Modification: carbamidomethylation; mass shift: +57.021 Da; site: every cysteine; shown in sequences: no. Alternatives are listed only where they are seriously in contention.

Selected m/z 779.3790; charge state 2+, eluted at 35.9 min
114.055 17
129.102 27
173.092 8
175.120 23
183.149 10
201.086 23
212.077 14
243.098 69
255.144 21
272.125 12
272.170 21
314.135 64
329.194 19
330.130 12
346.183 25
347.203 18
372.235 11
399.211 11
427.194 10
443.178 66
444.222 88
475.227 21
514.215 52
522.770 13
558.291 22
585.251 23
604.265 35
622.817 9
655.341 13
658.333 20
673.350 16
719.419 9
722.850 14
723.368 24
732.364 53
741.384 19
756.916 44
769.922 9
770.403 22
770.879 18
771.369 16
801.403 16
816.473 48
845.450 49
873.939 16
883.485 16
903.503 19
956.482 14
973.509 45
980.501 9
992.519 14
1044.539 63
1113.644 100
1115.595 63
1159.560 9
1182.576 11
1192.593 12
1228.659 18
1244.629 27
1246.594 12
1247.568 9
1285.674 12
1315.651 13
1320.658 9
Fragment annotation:
175.120	y1
346.183	y3
475.227	y4
604.265	y5
732.364	y6
845.450	y7
973.509	y8
1044.539	y9
522.770	y9++
1115.595	y10
558.291	y10++
1244.629	y11
622.817	y11++
1315.651	y12
658.333	y12++
722.850	y13++
114.055	b1
243.098	b2
314.135	b3
443.178	b4
514.215	b5
585.251	b6
956.482	y8-NH3
201.086	internal-EA
272.125	internal-AEA
330.130	internal-EAE
Sequence: [Acetyl]-AEAEAAQLKEEGNR
Probability correct: 99%
Chemical formula: C63H104N20O26; Theoretical neutral mass: 1556.7431 Da; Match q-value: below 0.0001; Organism: Mus musculus; Observed mass: 1556.743 Da; Order not fixed by the main ion series: G12-N13
Probably mixed in: TARDPISPPGPPVPR [z=2] - b2 173.092, y2 272.170, b3 329.194, b4 444.222, y7 719.419, b7 741.384, y8 816.473, y9 903.503, b10 992.519, y11 1113.644

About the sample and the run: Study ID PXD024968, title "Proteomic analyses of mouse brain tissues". The sample was sourced from Mus musculus. Peptides were produced with trypsin as the protease. Precursors were fragmented using HCD; instrument: Q Exactive HF.